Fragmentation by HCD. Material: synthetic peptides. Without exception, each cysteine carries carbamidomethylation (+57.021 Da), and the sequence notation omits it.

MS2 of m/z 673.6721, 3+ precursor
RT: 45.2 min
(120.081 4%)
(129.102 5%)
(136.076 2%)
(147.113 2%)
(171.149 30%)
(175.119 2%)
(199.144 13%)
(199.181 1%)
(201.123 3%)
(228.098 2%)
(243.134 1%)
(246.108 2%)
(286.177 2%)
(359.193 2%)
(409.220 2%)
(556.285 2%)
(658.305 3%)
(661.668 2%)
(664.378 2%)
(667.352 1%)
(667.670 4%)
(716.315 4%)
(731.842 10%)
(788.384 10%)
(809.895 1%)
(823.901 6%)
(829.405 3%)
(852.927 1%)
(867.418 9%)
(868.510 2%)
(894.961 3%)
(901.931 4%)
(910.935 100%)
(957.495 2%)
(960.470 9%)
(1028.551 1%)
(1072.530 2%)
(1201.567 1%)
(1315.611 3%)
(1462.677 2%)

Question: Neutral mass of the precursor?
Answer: In daltons, 2017.994, from (m/z − 1.00728) × 3.

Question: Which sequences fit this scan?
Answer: VVSSALFNEDKLCFSFR
How sure: secure, 99%

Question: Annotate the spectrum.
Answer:
120.08 → Imm-F
171.15 → a2
175.12 → y1
199.14 → b2
228.10 → internal-SSA-H2O
246.11 → internal-SSA
286.18 → b3
359.19 → internal-SSAL
409.22 → y3
556.29 → y4
658.31 → y10^2+
667.67 → p-H2O^3+
716.32 → y5
731.84 → y11^2+
788.38 → y12^2+
823.90 → y13^2+
829.41 → y6
867.42 → y14^2+
901.93 → y15-H2O^2+
910.94 → y15^2+
957.50 → y7
960.47 → y16^2+
1072.53 → y8
1201.57 → y9
1315.61 → y10
1462.68 → y11

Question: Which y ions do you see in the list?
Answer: y1, y3, y4, y5, y6, y7, y8, y9, y10, y11, y12, y13, y14, y15 and y16.